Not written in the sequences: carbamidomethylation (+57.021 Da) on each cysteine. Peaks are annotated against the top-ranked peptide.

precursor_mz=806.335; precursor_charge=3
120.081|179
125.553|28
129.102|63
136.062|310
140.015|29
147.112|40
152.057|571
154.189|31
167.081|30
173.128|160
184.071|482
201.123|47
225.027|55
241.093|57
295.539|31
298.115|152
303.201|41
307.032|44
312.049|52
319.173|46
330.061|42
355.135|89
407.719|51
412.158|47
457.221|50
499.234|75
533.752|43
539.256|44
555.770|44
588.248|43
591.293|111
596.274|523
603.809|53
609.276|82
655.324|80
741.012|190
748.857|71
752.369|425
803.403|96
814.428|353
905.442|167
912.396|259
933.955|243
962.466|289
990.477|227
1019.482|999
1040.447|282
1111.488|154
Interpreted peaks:
y3+	319.173
y5+	539.256
y6+	596.274
y8+	752.369
y9+	912.396
y11+	1040.447
y12+	1111.488
b2+	225.027
y17-H3PO4++	803.403
y19-H3PO4++	905.442
y20-H3PO4++	933.955
y21-H3PO4++	962.466
y23-H3PO4++	1019.482
b3-H3PO4+	184.071
b4-H3PO4+	241.093
b5-H3PO4+	298.115
b6-H3PO4+	355.135
b7-H3PO4+	412.158
imm. F	120.081
Sequence: S(+79.97)GGGGGGGFGRVS(+79.97)LAGACGVGGYGSR, 99%
PTMs: phosphorylation on S1 and phosphorylation on S13
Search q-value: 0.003
Source protein: Keratin, type II cytoskeletal 5 (KRT5, P13647)
Position in protein: 38-63
Order taken from the database: S1-G2, G3-L14, G16-A17, G19-V20, G22-Y23, G24-R26

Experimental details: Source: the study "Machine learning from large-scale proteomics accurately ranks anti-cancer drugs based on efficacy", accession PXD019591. Biological source: Homo sapiens. Sample conditions: material: cancer cell line. Protease for the digest: trypsin. Instrument | Q Exactive Plus.